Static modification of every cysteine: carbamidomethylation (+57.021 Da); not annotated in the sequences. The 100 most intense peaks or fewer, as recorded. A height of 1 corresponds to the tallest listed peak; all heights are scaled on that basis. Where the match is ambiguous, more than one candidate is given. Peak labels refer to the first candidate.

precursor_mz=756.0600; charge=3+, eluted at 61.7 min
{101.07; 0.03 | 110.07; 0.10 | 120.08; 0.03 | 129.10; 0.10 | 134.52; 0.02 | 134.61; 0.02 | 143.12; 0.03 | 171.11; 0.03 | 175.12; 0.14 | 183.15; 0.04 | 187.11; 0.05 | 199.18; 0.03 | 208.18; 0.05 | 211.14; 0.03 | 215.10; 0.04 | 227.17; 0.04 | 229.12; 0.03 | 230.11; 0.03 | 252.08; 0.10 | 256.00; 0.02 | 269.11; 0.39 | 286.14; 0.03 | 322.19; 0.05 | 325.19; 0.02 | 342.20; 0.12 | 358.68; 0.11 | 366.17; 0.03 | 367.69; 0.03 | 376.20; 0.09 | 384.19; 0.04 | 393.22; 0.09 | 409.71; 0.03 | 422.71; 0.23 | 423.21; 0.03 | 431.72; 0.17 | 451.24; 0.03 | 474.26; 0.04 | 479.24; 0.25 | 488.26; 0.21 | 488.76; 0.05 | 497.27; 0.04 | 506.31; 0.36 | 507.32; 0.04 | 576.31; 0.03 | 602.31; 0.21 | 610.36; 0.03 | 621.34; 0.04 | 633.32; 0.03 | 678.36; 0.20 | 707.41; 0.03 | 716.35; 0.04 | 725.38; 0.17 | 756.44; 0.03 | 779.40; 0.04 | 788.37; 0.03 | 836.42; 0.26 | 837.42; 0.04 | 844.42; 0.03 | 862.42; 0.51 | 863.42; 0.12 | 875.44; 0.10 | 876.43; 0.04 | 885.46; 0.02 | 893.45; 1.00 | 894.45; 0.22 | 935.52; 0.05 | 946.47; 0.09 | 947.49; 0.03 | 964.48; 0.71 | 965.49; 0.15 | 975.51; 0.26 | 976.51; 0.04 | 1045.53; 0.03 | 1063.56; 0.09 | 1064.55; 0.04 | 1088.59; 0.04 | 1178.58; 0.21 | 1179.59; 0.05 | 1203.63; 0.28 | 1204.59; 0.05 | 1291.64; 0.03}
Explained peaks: y9 893.45, y10 964.48, b8 862.42, b2 269.11, y4 506.31, b11 1203.63, b9 975.51, y8 836.42, b4 479.24, b8-H2O++ 422.71, y9 isotope 894.45, y12 1178.58, b9++ 488.26, b11++ 602.31, y6 678.36, b8++ 431.72, y10 isotope 965.49, y1 175.12, internal LLD 342.20, b7-H2O++ 358.68, imm(H) 110.07, y9-H2O 875.44, y3 393.22, y10-H2O 946.47, y11 1063.56, y3-NH3 376.20, internal DV-CO 187.11, y12 isotope 1179.59, y2 322.19, b9++ isotope 488.76, b7-H2O 716.35, y7 779.40, b10 1088.59, y9-NH3 876.43, y4 isotope 507.32, internal PL-CO 183.15, internal PGTQL 497.27, y5 621.34, b9 isotope 976.51, internal PGTQ 384.19, internal LL 227.17, y11 isotope 1064.55, internal DV 215.10, b8-H2O 844.42, b8-H2O++ isotope 423.21, y8-H2O++ 409.71, b6 633.32, y11-H2O 1045.53, internal VA 171.11, internal PL 211.14, internal LL-CO 199.18, imm(Q) 101.07, internal DVA 286.14, b7++ 367.69, internal LD 229.12, imm(F) 120.08, internal VA-CO 143.12, internal PGTQLL 610.36, internal TQ 230.11, y18-H2O++ 885.46
Suggested sequence: MHPLPGTQLLDVAGGTGDIAFR [very strong]
Molecular formula: C100H160N28O30S
Error: +0.3 ppm
Bonds covered: 18 of 21
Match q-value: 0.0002

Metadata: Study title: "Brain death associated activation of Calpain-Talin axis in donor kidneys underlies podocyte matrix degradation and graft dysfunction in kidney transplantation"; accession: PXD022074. Material from Homo sapiens was analysed. Sample conditions: run type: fraction series; material: kidney cortex biopsy, pooled; fraction: gel slice 17. Cleavage enzyme: trypsin. Tandem mass spectra were obtained on Q Exactive HF.